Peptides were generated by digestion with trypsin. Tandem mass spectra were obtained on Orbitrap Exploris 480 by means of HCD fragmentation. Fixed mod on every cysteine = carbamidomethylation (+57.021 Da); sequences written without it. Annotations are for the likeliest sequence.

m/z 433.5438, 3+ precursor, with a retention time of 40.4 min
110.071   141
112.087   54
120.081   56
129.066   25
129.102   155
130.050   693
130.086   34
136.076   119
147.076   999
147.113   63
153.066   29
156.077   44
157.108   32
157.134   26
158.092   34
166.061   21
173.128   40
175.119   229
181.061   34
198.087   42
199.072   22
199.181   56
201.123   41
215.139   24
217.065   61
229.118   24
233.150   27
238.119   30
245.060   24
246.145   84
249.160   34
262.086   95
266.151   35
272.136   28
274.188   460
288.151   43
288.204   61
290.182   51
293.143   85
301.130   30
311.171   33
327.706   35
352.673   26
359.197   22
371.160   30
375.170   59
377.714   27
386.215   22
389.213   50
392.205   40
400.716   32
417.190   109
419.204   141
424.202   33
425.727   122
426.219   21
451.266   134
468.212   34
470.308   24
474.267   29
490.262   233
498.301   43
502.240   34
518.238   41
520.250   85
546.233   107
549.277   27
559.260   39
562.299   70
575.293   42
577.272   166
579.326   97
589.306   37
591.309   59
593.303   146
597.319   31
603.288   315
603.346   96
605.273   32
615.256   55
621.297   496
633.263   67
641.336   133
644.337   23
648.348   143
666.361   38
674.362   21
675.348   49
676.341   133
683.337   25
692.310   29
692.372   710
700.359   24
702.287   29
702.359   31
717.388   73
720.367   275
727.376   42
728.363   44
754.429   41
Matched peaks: y1 +R (175.119); y2 +L (288.204); y3 +Y (451.266); y4 +Q (579.326); y5 +S (666.361); b2 +RM (288.151); b3 +E (417.190); b4 +E (546.233); b5 +S (633.263); y1-18 (157.108); y1-17 (158.092); y4-17 (562.299); y5-18 (648.348); b5-18 (615.256); b6-18 (702.287); a4 (518.238); a5 (605.273); immonium R-17 (112.087); immonium Y (136.076)
Top candidate: RMEESSQYLR
How sure: 0.90
Mods: none
Calculated monoisotopic mass: 1297.6085 Da
Intensity explained: 16%
Bond coverage: 8 of 9
Neutral mass: 1297.610 Da
Stretches of unproven order: R1-M2